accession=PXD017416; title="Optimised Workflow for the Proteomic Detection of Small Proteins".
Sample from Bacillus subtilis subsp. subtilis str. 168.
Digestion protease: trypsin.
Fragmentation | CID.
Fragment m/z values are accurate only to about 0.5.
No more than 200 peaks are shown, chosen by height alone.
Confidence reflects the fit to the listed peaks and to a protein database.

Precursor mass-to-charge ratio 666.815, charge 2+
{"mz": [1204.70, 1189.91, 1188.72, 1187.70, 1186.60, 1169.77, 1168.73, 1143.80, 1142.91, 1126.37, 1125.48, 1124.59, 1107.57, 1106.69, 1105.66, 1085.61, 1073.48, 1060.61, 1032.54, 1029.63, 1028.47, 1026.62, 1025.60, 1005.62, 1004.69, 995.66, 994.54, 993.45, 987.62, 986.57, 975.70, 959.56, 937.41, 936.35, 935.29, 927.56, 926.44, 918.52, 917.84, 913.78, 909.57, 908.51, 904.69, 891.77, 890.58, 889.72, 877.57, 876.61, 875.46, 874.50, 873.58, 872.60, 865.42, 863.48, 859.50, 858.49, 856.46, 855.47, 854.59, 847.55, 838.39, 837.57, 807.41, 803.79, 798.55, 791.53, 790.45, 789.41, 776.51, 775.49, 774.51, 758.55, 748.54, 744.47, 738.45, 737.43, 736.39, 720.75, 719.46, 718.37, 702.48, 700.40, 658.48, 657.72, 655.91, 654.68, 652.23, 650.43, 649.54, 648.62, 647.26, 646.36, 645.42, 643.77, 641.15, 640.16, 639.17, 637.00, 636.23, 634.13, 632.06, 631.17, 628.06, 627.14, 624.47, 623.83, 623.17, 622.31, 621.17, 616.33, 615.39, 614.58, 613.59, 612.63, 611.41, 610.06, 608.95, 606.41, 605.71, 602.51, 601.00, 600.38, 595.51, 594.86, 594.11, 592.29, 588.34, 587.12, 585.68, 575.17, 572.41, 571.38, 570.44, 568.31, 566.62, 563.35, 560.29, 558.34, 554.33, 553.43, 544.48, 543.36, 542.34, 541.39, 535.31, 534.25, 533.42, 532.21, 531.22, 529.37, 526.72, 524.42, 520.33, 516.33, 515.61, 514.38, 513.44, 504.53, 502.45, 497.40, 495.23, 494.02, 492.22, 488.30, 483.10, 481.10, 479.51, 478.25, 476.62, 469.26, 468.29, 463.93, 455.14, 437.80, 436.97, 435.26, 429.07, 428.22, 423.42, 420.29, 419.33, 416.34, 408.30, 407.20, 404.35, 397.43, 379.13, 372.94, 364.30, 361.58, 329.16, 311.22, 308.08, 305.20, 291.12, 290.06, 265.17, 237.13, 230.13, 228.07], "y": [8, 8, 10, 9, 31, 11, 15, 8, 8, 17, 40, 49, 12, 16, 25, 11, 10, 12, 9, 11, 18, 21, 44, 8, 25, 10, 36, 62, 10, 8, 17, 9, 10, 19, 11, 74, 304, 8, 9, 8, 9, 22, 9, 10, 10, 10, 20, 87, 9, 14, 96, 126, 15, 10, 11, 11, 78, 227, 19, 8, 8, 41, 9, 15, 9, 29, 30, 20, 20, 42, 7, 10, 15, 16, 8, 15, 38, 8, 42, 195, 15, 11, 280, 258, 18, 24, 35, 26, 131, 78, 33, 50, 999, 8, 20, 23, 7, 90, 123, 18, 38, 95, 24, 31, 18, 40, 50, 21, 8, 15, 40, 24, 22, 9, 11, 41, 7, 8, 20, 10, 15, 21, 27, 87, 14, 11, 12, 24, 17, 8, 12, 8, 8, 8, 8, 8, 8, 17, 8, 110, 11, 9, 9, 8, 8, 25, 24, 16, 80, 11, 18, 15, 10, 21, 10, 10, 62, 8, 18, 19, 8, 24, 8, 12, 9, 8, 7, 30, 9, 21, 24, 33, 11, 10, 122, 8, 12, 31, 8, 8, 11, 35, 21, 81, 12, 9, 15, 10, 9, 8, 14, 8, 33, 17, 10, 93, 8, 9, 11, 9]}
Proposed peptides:
#1 [Carbamyl]-TYVAHSYYGTK, probable, 85%
#2 other, unlikely, 15%
PTMs: carbamylation on the N-terminus
Explained intensity: 28%
Backbone bonds with an ion: 8 of 10
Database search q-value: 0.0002
Protein's organism: Bacillus subtilis
Precursor neutral mass: 1331.615 Da
Order taken from the database: Y8-T10
Interpreted peaks: 926.44 is y8, 657.72 is p-18(2+), 855.47 is y7, 718.37 is y6, 631.17 is y5, 290.06 is b2-18, 594.86 is y10(2+), 407.20 is b3, 856.46 is y7 M+1, 927.56 is y8 M+1, 1025.60 is y9, 719.46 is y6 M+1, 615.39 is b5, 632.06 is y5 M+1, 308.08 is b2, 1186.60 is b10, 428.22 is y7(2+), 478.25 is b4, 468.29 is y4, 908.51 is y8-18, 1026.62 is y9 M+1, 408.30 is b3 M+1, 616.33 is b5 M+1, 909.57 is y8-18 M+1, 1187.70 is b10 M+1